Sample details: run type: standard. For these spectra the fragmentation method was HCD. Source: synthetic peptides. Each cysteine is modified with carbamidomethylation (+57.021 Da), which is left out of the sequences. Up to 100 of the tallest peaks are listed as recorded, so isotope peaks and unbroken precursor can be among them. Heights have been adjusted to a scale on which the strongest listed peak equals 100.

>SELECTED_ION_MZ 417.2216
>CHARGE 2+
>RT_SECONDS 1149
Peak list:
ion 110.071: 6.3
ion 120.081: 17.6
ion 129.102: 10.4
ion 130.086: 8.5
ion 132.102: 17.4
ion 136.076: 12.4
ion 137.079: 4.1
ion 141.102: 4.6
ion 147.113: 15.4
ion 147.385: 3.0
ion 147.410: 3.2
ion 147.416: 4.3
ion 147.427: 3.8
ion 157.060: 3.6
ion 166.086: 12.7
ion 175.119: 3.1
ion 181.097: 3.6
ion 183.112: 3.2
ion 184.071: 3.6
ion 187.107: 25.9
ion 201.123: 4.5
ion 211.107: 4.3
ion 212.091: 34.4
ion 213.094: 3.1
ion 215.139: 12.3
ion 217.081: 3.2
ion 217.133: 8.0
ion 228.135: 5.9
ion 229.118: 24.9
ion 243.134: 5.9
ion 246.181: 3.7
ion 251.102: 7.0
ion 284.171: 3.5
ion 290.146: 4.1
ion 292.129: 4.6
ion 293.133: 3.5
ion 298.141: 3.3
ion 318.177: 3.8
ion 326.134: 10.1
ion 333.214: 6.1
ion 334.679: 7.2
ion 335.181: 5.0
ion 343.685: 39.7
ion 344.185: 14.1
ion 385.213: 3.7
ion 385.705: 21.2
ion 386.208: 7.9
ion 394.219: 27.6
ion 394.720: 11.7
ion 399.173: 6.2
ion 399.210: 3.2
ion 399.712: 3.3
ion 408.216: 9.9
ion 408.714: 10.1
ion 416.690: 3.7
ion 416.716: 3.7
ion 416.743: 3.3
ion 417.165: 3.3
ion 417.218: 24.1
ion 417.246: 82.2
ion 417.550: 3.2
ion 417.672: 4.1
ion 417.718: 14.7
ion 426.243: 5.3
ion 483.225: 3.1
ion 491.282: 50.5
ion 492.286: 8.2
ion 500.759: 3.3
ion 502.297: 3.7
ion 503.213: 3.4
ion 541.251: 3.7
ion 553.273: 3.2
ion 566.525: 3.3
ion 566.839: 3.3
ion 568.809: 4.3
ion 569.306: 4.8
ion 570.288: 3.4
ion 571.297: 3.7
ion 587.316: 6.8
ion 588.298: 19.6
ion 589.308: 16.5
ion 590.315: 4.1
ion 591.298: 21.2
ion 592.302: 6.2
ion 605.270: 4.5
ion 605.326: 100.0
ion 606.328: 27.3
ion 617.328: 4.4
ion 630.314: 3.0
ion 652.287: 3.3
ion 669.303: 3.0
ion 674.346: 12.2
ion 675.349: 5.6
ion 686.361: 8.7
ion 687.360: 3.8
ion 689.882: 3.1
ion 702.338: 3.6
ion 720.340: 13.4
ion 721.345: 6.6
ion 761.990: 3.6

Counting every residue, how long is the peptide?
Number of residues: 8.

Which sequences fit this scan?
LDNGTSVK (99%)

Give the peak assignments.
y1-H2O (129.102), y1-NH3 (130.086), y1 (147.113), a2 (201.123), b2-H2O (211.107), b2 (229.118), y2 (246.181), b3-NH3 (326.134), y3 (333.214), parent-H2O^2 (408.216), parent-H2O^2 M+1 (408.714), parent^2 (417.218), y5 (491.282), y5 M+1 (492.286), y6-H2O (587.316), y6-NH3 (588.298), y6 (605.326), y6 M+1 (606.328), y7-H2O (702.338)

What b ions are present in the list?
b2.

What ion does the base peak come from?
What appears at m/z 605.326 is y6, namely the last 6 residues (NGTSVK), charge 1+.